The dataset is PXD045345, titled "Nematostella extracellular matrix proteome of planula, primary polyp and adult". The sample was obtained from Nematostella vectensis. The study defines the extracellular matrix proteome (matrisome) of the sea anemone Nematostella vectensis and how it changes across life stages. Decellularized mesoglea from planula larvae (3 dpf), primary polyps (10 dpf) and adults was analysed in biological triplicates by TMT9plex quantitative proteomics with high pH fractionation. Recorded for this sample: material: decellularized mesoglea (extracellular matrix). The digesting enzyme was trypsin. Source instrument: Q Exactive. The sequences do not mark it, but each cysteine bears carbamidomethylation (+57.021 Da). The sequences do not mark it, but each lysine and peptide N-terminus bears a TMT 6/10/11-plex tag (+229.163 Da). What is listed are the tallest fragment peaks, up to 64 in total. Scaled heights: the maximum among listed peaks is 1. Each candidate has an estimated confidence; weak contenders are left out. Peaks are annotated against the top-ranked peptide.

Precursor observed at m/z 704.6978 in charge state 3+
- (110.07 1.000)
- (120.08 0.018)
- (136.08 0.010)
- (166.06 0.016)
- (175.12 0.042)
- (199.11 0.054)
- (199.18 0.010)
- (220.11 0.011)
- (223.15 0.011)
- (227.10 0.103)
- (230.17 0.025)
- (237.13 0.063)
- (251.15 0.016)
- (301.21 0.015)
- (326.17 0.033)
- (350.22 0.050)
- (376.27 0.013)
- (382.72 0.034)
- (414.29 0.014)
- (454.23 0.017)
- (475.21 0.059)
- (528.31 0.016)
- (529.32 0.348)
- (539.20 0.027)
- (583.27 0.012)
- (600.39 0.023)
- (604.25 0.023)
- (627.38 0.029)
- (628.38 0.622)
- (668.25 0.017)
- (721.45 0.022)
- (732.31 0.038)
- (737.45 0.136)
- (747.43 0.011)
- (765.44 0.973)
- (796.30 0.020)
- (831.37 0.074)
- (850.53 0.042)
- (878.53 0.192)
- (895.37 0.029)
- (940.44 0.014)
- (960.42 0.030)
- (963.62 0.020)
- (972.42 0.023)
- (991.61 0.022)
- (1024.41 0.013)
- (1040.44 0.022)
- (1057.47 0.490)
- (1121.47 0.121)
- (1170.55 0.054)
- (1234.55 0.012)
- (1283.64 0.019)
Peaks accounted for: [(175.12, "y1"), (539.20, "y4"), (668.25, "y5"), (796.30, "y6"), (895.37, "y7"), (1024.41, "y8"), (1121.47, "y9"), (1234.55, "y10"), (301.21, "b1"), (414.29, "b2"), (529.32, "b3"), (628.38, "b4"), (765.44, "b5"), (878.53, "b6"), (991.61, "b7"), (475.21, "y4-CH4SO"), (604.25, "y5-CH4SO"), (732.31, "y6-CH4SO"), (831.37, "y7-CH4SO"), (960.42, "y8-CH4SO"), (1057.47, "y9-CH4SO"), (1170.55, "y10-CH4SO"), (1283.64, "y11-CH4SO"), (747.43, "b5-H2O"), (600.39, "a4"), (737.45, "a5"), (850.53, "a6"), (963.62, "a7"), (199.11, "internal PE-CO"), (223.15, "internal HL-CO"), (227.10, "internal PE"), (237.13, "internal VH"), (251.15, "internal HL"), (326.17, "internal PEV"), (350.22, "internal VHL"), (454.23, "internal PEVQ"), (583.27, "internal PEVQE"), (110.07, "imm. H"), (230.17, "whole tag")]
Proposed peptide: ALDVHLIPEVQEGCM[+15.9949]R
Match probability: 0.99
Mods: oxidation on M15; Calculated monoisotopic mass: 2111.0706 Da; Intensity explained: 95%; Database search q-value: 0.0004; Source protein: Golgi apparatus protein 1 (NEMVEDRAFT_v1g81294, A7RHA9); Location: 519-534; Protein's organism: Nematostella vectensis